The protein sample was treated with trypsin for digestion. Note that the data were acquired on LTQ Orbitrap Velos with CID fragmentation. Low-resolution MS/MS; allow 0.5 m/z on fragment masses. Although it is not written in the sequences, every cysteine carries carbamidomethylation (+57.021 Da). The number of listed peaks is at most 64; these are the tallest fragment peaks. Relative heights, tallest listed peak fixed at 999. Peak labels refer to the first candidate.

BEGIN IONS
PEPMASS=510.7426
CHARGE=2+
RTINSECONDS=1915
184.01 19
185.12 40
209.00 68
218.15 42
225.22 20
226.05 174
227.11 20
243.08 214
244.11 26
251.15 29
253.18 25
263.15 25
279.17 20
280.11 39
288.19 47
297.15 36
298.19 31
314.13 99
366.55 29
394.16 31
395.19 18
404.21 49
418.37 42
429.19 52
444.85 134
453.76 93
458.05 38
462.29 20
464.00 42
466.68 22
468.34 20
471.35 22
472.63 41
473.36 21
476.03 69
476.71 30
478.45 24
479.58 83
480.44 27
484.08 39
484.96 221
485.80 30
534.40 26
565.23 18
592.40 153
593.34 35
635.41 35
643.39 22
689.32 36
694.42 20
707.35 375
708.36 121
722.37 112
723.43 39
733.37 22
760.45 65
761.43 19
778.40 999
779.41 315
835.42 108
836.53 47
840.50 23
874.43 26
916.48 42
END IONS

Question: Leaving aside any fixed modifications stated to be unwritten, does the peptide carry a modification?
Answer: No reportable modification.

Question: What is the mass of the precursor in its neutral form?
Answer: From (m/z − 1.00728) × 2 we get 1019.471 Da.

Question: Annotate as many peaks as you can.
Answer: 218.15 = y2; 404.21 = y3; 592.40 = y5; 707.35 = y6; 778.40 = y7; 453.76 = y8^2; 243.08 = b2; 314.13 = b3; 429.19 = b4; 874.43 = b8; 689.32 = y6-H2O; 760.45 = y7-H2O; 444.85 = y8-H2O^2; 226.05 = b2-NH3; 297.15 = b3-NH3; 593.34 = y5 isotope; 708.36 = y6 isotope; 779.41 = y7 isotope

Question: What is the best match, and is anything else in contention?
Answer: NQADTSWAK
Probability correct: 0.99
Runners-up: nothing close

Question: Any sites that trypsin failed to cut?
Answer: Zero.

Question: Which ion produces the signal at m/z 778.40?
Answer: That's y7 at m/z 778.40, in other words the last 7 residues (ADTSWAK), charge 1+.